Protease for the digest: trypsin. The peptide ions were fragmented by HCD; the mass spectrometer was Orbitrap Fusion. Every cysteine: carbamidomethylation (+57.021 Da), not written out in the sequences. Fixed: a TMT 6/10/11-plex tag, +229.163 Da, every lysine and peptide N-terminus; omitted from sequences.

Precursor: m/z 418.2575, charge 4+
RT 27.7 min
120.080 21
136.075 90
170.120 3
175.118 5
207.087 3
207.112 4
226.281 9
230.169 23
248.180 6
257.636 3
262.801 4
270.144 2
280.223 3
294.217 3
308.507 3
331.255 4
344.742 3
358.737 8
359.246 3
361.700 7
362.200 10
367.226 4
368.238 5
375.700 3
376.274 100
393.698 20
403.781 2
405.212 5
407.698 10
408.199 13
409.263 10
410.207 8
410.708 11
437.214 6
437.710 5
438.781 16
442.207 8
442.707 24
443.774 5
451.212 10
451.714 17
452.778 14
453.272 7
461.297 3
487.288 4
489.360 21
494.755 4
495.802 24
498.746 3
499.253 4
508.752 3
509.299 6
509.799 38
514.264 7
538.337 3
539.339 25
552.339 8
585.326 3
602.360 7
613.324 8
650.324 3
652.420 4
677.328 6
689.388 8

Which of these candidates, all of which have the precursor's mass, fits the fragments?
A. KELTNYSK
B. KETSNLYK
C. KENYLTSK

(B)
Matching the b and y ions to the spectrum gives 3 for A, 8 for B and 3 for C.

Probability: 98%
Peak labels: 136.075 Imm-Y; 230.169 tag ion; 294.217 b1(2+); 358.737 b2(2+); 359.246 y1-NH3; 376.274 y1; 409.263 b3(2+); 443.774 b4-H2O(2+); 452.778 b4(2+); 509.799 b5(2+); 539.339 y2; 652.420 y3